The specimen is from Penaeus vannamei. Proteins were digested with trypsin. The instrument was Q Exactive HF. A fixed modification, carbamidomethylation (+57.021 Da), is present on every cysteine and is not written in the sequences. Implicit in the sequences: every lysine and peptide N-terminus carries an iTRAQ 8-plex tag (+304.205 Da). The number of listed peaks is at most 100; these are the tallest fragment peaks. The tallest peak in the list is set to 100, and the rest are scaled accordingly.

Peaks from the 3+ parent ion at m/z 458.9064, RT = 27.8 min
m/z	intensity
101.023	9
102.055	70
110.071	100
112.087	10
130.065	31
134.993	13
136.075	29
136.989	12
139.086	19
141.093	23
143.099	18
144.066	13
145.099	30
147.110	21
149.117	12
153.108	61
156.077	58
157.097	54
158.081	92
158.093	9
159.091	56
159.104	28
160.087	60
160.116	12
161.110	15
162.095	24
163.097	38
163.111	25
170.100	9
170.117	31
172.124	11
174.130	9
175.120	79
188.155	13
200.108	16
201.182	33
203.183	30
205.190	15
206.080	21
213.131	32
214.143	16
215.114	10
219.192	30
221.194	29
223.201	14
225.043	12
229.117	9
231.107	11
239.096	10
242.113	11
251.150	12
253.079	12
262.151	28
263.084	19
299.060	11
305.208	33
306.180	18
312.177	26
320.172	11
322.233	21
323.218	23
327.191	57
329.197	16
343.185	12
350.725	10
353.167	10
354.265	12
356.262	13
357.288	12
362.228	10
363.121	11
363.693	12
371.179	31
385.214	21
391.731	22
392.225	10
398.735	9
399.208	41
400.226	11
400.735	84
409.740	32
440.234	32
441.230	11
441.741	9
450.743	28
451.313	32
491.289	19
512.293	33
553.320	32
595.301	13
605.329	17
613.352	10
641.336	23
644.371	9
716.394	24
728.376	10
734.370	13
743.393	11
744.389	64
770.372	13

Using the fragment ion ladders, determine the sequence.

For the precursor at m/z 458.9064 in charge state 3+, the neutral mass is 1373.697 Da.

With water plus a proton (19.018) as the starting point, the y ladder from the C-terminus reads:
y1 175.120: +156.102 = R
y2 262.151: +87.031 = S
y3 399.208: +137.057 = H
y4 512.293: +113.085 = L/I
y5 641.336: +129.043 = E
y6 770.372: +129.036 = E
Difference between MH+ and the last y ion: 604.33 = a gap (could be H + Y, or N + W, after taking off the terminal +304.21, in either order)

b ladder as read from the N-terminus, with a proton (1.007) as the base:
b1 491.289: +490.282 = W with the terminal +304.21
b2 605.329: +114.040 = N
b3 734.370: +129.041 = E

The matching sequence is WNEELHSR, which has a calculated mass of 1373.699 Da. The steps do not tell L from I, so the letters chosen there are not shown by the ladders.

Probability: 99%
Fragment ions:
m/z 175.12: y1 +R
m/z 262.15: y2 +S
m/z 399.21: y3 +H
m/z 200.11: y3^2+
m/z 512.29: y4 +L
m/z 641.34: y5 +E
m/z 770.37: y6 +E
m/z 491.29: b1 +W
m/z 605.33: b2 +N
m/z 734.37: b3 +E
m/z 158.09: y1-NH3
m/z 102.06: imm(E)
m/z 110.07: imm(H)
m/z 112.09: imm(R-NH3)
m/z 159.09: imm(W)